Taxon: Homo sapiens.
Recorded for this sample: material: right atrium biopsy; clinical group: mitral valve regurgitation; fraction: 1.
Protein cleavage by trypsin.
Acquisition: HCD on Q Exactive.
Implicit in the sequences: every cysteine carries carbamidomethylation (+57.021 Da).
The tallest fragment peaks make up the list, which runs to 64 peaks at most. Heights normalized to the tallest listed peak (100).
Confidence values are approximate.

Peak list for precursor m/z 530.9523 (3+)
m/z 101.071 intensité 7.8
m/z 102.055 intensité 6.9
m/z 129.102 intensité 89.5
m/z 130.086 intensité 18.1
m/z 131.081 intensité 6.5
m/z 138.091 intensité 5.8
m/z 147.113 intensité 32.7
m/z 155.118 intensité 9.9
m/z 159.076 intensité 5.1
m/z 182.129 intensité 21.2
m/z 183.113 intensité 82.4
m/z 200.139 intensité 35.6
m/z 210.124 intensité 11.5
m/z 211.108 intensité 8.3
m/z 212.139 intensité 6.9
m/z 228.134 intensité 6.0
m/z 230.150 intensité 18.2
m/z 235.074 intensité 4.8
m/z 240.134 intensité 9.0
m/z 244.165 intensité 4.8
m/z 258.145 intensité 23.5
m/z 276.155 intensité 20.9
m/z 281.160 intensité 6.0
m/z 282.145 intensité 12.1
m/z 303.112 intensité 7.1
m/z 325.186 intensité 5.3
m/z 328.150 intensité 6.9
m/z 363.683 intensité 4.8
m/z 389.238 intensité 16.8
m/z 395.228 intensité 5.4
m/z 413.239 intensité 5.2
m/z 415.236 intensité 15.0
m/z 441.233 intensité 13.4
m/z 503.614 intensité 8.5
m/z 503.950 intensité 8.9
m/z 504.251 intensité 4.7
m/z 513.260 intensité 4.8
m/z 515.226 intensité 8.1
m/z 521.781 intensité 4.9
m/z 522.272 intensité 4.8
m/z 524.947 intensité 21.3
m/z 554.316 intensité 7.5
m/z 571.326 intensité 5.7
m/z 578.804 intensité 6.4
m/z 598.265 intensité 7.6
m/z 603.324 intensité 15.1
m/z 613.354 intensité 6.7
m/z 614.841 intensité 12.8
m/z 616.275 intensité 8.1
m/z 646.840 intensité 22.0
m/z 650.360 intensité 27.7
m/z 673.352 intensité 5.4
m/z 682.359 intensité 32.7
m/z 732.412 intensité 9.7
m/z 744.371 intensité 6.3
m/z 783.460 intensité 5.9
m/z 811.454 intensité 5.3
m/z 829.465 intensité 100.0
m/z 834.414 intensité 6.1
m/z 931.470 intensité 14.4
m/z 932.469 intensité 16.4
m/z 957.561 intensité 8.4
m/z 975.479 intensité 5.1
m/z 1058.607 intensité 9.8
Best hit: QVASM(ox)TKPTT(fo)IIEK, 0.65 or QVASM(ox)TKPT(fo)TIIEK, 0.20
Protein: Fatty acid-binding protein, heart (FABP3, P05413)
Location: 32-45
Taxon: Homo sapiens
Observed mass: 1589.835 Da
Fragment ions for the first candidate:
147.113: y1
276.155: y2
389.238: y3
732.412: y6
829.465: y7
415.236: y7^2
957.561: y8
1058.607: y9
603.324: y10^2
646.840: y11^2
682.359: y12^2
228.134: b2
129.102: y1-H2O
130.086: y1-NH3
258.145: y2-H2O
613.354: y5-H2O
811.454: y7-H2O
571.326: y10-CH4SO^2
614.841: y11-CH4SO^2
650.360: y12-CH4SO^2
673.352: y12-H2O^2
210.124: b2-H2O
211.108: b2-NH3
281.160: b3-H2O
282.145: b3-NH3
515.226: b5-H2O
616.275: b6-H2O
744.371: b7-H2O
101.071: a1
200.139: a2
524.947: prec-H2O^3
131.081: internal AS-CO
159.076: internal AS
212.139: internal TK-H2O
230.150: internal TK
235.074: internal SM(ox)
328.150: internal PTT(fo)
441.233: internal PTT(fo)I
554.316: internal PTT(fo)II
102.055: immonium E